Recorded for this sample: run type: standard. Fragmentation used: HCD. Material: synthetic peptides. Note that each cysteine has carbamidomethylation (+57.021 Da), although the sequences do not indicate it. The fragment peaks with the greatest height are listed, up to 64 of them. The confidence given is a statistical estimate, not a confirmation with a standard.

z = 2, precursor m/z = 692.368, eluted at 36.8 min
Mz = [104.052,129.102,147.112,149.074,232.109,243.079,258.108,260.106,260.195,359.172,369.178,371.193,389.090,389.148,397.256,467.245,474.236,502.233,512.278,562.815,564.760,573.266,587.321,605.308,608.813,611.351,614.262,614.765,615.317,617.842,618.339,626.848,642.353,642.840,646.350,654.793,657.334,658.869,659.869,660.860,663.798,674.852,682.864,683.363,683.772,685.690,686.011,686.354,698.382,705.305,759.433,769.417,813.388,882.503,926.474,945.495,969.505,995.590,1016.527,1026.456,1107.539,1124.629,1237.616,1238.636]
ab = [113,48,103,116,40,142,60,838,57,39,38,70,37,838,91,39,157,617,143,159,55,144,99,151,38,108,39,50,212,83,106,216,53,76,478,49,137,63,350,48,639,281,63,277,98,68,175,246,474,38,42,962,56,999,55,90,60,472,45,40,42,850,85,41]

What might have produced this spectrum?
1. MQEIIASVDHIK 0.99

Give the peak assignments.
104.052 imm(M), 129.102 y1-H2O+, 147.112 y1+, 232.109 a2+, 243.079 b2-NH3+, 258.108 QE internal, 260.106 b2+, 260.195 y2+, 371.193 QEI internal, 389.148 b3+, 397.256 y3+, 474.236 a4+, 502.233 b4+, 512.278 y4+, 562.815 y10++, 587.321 a5+, 611.351 y5+, 615.317 b5+, 617.842 y11-H2O++, 618.339 y11-NH3++, 626.848 y11++, 683.363 p-H2O++, 686.354 b6+, 698.382 y6+, 769.417 y7+, 882.503 y8+, 995.590 y9+, 1124.629 y10+, 1237.616 b11+

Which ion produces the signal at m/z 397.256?
m/z 397.256: y3+, the last 3 residues (HIK), charge 1+.

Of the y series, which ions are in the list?
y1, y2, y3, y4, y5, y6, y7, y8, y9, y10 and y11.

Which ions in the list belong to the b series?
b2, b3, b4, b5, b6 and b11.